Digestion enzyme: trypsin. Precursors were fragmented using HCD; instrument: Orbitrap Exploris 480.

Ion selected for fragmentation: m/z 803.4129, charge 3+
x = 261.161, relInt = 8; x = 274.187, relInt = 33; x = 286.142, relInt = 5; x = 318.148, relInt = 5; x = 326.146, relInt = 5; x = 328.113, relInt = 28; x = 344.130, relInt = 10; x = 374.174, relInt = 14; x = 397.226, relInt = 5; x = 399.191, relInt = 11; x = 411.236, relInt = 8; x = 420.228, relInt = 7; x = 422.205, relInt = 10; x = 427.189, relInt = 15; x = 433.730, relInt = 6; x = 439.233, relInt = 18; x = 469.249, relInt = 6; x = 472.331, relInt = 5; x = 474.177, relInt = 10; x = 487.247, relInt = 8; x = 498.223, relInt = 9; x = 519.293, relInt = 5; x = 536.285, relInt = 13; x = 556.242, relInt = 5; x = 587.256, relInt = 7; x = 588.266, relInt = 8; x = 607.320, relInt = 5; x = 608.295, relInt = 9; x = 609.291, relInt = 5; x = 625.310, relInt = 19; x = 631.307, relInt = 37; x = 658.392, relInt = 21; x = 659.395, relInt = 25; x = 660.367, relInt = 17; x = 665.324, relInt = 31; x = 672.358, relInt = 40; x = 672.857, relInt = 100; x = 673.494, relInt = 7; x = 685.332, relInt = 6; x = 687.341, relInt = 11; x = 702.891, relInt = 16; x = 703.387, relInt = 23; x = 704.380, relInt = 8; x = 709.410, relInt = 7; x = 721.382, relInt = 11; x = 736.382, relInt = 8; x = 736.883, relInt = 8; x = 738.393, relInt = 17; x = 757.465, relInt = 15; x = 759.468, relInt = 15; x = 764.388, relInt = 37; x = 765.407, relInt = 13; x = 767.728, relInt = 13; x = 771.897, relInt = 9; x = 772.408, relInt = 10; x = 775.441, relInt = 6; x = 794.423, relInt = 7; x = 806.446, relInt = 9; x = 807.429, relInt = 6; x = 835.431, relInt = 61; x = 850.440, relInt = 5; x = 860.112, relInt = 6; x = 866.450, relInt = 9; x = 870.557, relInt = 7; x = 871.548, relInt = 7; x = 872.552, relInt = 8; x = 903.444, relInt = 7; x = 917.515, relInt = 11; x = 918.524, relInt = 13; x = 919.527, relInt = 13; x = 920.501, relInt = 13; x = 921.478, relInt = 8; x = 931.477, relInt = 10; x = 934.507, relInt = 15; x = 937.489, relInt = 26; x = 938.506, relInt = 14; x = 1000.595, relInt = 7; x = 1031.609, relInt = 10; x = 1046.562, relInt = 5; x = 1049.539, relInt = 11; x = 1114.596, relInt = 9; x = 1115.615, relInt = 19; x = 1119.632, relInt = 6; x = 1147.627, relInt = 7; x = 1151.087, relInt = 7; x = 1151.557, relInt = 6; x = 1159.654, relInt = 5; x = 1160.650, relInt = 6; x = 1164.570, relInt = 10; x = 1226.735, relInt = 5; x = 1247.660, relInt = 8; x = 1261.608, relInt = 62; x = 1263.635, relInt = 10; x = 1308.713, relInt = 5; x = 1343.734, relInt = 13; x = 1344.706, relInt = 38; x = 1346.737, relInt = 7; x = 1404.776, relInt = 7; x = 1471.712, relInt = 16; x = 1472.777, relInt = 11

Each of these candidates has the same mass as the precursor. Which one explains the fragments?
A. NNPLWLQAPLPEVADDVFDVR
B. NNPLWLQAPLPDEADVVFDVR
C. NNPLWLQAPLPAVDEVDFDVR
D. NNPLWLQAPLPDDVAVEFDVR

D, NNPLWLQAPLPDDVAVEFDVR. The b and y ion matches total 15 for A, 16 for B, 14 for C and 19 for D.

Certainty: 99%
Marked peaks:
274.187 y2+
286.142 DVA internal
326.146 b3+
328.113 PDD internal
397.226 PLW internal
411.236 a4+
422.205 b4-NH3+
439.233 b4+
498.223 PDDVA internal
536.285 y4+
608.295 b5-NH3+
625.310 b5+
631.307 y11++
665.324 y5+
736.382 y13++
736.883 y13++ 13C
738.393 b6+
764.388 y6+
771.897 y14++
835.431 y7+
866.450 b7+
934.507 y8+
937.489 b8+
1049.539 y9+
1119.632 a10+
1147.627 b10+
1164.570 y10+
1261.608 y11+